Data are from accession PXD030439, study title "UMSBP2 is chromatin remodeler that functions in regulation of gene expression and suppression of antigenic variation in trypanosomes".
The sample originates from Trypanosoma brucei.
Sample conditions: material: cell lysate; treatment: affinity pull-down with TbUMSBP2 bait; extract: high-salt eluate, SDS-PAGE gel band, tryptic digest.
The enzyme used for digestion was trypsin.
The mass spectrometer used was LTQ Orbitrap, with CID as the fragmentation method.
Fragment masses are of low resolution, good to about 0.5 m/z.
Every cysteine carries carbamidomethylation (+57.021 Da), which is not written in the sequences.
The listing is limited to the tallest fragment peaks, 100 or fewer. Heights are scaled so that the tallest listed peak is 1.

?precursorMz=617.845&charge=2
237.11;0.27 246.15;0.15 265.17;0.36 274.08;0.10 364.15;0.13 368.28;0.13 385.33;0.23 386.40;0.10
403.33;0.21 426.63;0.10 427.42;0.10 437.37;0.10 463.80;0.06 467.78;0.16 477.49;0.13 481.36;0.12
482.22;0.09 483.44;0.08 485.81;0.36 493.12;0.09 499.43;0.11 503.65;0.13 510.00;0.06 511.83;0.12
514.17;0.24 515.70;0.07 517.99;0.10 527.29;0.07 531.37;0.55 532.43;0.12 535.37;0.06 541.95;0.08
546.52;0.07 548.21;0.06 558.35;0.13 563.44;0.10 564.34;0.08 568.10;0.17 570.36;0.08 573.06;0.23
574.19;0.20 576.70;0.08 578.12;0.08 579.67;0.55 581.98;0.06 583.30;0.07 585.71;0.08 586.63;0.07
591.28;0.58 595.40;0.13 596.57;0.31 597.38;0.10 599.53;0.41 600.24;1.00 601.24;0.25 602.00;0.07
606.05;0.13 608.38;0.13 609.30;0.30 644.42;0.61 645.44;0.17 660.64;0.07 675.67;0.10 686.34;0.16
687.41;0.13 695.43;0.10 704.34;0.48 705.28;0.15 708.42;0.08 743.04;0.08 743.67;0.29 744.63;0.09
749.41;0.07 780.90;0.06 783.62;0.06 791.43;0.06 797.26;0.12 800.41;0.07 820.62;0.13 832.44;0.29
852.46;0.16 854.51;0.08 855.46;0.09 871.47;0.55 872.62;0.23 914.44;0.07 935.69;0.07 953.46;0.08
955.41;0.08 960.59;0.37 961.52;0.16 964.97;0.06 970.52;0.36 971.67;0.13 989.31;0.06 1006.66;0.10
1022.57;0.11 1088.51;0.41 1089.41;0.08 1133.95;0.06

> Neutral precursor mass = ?
Mass (neutral) 1233.675 Da, computed as (m/z − 1.00728) × 2.

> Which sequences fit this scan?
1. TYVQVLQQQK	near certain, 99%

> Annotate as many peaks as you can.
403.33 (y3 +QQK) | 531.37 (y4 +Q) | 644.42 (y5 +L) | 871.47 (y7 +QV) | 970.52 (y8 +V) | 485.81 (y8++) | 265.17 (b2 +TY) | 364.15 (b3 +V) | 591.28 (b5 +QV) | 704.34 (b6 +L) | 832.44 (b7 +Q) | 960.59 (b8 +Q) | 1088.51 (b9 +Q) | 854.51 (y7-NH3) | 953.46 (y8-NH3) | 686.34 (b6-H2O) | 237.11 (a2) | 532.43 (y4 13C) | 645.44 (y5 13C) | 705.28 (b6 13C) | 872.62 (y7 13C) | 961.52 (b8 13C) | 971.67 (y8 13C) | 1089.41 (b9 13C)

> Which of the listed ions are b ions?
b2, b3, b5, b6, b7, b8 and b9.

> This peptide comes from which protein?
N-acetyltransferase B complex (NatB) non catalytic subunit (Tb06.28P18.1160, Q585L6), residues 185 to 194.

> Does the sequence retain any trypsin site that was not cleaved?
None present.

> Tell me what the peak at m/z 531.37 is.
The peak at m/z 531.37 comes from y4, that is, the last 4 residues (QQQK), charge 1+.